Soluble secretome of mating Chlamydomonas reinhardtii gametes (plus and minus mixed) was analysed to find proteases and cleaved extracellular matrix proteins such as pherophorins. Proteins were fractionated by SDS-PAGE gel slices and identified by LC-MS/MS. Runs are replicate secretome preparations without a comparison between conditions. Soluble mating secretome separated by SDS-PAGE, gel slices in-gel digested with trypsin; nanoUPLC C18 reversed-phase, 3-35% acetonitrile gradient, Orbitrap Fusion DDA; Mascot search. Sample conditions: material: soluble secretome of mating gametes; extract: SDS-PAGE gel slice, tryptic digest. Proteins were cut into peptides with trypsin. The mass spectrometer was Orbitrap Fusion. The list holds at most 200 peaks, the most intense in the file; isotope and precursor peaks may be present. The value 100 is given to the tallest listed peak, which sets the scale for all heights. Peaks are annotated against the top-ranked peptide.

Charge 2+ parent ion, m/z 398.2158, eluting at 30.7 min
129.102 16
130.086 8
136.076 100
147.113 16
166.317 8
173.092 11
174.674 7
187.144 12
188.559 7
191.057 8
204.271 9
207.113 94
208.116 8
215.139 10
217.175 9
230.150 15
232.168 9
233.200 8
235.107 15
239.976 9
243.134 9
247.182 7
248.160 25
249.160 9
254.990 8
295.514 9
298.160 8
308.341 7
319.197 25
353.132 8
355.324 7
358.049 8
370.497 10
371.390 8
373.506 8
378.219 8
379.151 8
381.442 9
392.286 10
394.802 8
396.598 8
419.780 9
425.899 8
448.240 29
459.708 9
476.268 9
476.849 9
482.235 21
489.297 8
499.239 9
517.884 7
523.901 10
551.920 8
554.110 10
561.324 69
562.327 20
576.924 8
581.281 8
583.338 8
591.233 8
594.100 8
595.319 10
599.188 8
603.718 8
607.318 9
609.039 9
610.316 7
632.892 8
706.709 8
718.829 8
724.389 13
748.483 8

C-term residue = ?
Lysine, written K.

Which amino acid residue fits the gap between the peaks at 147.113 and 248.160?
The residue mass of threonine (T) is 101.048, which matches the gap of 101.047.

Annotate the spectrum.
136.08 -> immonium Y | 207.11 -> a(2) | 561.32 -> y(5) | 448.24 -> y(4) | 248.16 -> y(2) | 319.20 -> y(3) | 562.33 -> y(5) 13C | 147.11 -> y(1) | 129.10 -> y(1)-H2O | 230.15 -> y(2)-H2O | 235.11 -> b(2) | 724.39 -> y(6) | 173.09 -> internal AT | 215.14 -> internal LE-CO | 243.13 -> internal LE | 130.09 -> y(1)-NH3 | 208.12 -> a(2) 13C

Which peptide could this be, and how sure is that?
AYLEATK [0.99]